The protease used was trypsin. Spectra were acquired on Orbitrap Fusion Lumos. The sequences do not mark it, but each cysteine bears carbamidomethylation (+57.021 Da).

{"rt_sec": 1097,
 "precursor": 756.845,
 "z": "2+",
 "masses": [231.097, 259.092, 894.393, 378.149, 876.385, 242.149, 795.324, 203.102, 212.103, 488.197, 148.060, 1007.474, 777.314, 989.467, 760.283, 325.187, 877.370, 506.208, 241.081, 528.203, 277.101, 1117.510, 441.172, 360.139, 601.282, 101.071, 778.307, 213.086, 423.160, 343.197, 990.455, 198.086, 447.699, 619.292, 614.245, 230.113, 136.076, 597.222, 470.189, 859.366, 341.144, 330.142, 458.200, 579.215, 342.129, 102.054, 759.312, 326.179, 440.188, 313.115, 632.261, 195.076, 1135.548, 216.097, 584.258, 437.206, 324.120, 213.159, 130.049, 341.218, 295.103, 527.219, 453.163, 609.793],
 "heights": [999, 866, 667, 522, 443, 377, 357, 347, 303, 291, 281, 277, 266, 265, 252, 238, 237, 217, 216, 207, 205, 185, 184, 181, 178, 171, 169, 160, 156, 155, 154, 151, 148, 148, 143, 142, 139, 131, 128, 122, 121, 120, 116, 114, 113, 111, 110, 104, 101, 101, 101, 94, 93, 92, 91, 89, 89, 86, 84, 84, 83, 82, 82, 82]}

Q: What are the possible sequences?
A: QGGSQSSYVLQTEE
Conf.: 99%
Alternatives: none in contention

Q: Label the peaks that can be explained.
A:
231.097: internal-TE
259.092: y2-H2O
894.393: b9
378.149: y3
876.385: b9-H2O
242.149: internal-LQ
795.324: b8
203.102: internal-TE-CO
212.103: internal-QT-H2O
488.197: y4-H2O
148.060: y1
1007.474: b10
777.314: b8-H2O
989.467: b10-H2O
325.187: internal-LQT-H2O
877.370: b9-NH3
506.208: y4
528.203: b6-NH3
277.101: y2
441.172: b5-NH3
360.139: y3-H2O
601.282: y5-H2O
101.071: a1
213.086: internal-TE-H2O
343.197: internal-LQT
990.455: b10-NH3
198.086: internal-SQ-H2O
619.292: y5
614.245: b7-H2O
230.113: internal-QT
136.076: imm Y
330.142: b4
458.200: b5
102.054: imm E
440.188: b5-H2O
313.115: b4-NH3
632.261: b7
216.097: internal-SQ
213.159: internal-VL
130.049: y1-H2O
341.218: internal-VLQ
527.219: b6-H2O